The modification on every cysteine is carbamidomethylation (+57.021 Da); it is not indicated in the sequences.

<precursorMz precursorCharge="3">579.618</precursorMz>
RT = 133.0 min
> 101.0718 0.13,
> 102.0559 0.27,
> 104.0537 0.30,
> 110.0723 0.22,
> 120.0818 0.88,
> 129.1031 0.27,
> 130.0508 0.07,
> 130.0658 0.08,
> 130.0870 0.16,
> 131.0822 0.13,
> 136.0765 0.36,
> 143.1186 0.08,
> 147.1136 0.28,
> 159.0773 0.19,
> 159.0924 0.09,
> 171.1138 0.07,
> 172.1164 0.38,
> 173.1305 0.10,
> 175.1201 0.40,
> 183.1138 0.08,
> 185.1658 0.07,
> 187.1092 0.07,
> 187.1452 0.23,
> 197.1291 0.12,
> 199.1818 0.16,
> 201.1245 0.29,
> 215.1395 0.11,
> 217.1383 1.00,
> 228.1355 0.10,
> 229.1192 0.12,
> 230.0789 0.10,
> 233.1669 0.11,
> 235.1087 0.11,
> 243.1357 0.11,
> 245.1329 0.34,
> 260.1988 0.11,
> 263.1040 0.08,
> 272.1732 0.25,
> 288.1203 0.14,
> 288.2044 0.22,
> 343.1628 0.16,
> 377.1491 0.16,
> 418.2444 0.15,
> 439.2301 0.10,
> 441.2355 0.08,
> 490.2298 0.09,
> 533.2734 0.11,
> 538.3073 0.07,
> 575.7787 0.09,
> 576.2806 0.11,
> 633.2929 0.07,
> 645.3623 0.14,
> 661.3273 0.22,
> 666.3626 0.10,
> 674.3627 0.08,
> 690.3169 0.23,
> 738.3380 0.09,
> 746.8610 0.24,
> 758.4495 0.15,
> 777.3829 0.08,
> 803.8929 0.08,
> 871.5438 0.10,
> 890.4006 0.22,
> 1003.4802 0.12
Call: MLLNDFLNDQN(+0.98)RDK (98%)
Modified residues: deamidation on N11 | Chemical formula: C73H117N21O26S | Monoisotopic mass: 1735.8199 Da | Bonds covered: 10 of 13 | Organism: Homo sapiens
Marked peaks:
> 101.0718 0.13 "Imm-Q",
> 102.0559 0.27 "?",
> 104.0537 0.30 "Imm-M",
> 110.0723 0.22 "?",
> 120.0818 0.88 "Imm-F",
> 129.1031 0.27 "y_1-18",
> 130.0508 0.07 "?",
> 130.0658 0.08 "?",
> 130.0870 0.16 "y_1-17",
> 131.0822 0.13 "?",
> 136.0765 0.36 "?",
> 143.1186 0.08 "?",
> 147.1136 0.28 "y_1",
> 159.0773 0.19 "?",
> 159.0924 0.09 "?",
> 171.1138 0.07 "?",
> 172.1164 0.38 "?",
> 173.1305 0.10 "?",
> 175.1201 0.40 "?",
> 183.1138 0.08 "?",
> 185.1658 0.07 "?",
> 187.1092 0.07 "?",
> 187.1452 0.23 "?",
> 197.1291 0.12 "?",
> 199.1818 0.16 "?",
> 201.1245 0.29 "?",
> 215.1395 0.11 "?",
> 217.1383 1.00 "a_2",
> 228.1355 0.10 "?",
> 229.1192 0.12 "?",
> 230.0789 0.10 "?",
> 233.1669 0.11 "?",
> 235.1087 0.11 "?",
> 243.1357 0.11 "?",
> 245.1329 0.34 "b_2",
> 260.1988 0.11 "?",
> 263.1040 0.08 "?",
> 272.1732 0.25 "?",
> 288.1203 0.14 "?",
> 288.2044 0.22 "?",
> 343.1628 0.16 "internal-LND",
> 377.1491 0.16 "internal-NDF",
> 418.2444 0.15 "y_3",
> 439.2301 0.10 "?",
> 441.2355 0.08 "?",
> 490.2298 0.09 "internal-LNDF",
> 533.2734 0.11 "y_4",
> 538.3073 0.07 "?",
> 575.7787 0.09 "y_9^2",
> 576.2806 0.11 "y_9^2 M+1",
> 633.2929 0.07 "y_10^2",
> 645.3623 0.14 "?",
> 661.3273 0.22 "y_5",
> 666.3626 0.10 "?",
> 674.3627 0.08 "?",
> 690.3169 0.23 "y_11^2",
> 738.3380 0.09 "?",
> 746.8610 0.24 "y_12^2",
> 758.4495 0.15 "?",
> 777.3829 0.08 "?",
> 803.8929 0.08 "?",
> 871.5438 0.10 "?",
> 890.4006 0.22 "y_7",
> 1003.4802 0.12 "y_8"

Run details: The sample analysed here came from Homo sapiens. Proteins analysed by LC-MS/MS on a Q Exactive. Experimental condition: method: Q Exactive, LC-MS/MS. Digestion enzyme: trypsin. These are HCD spectra.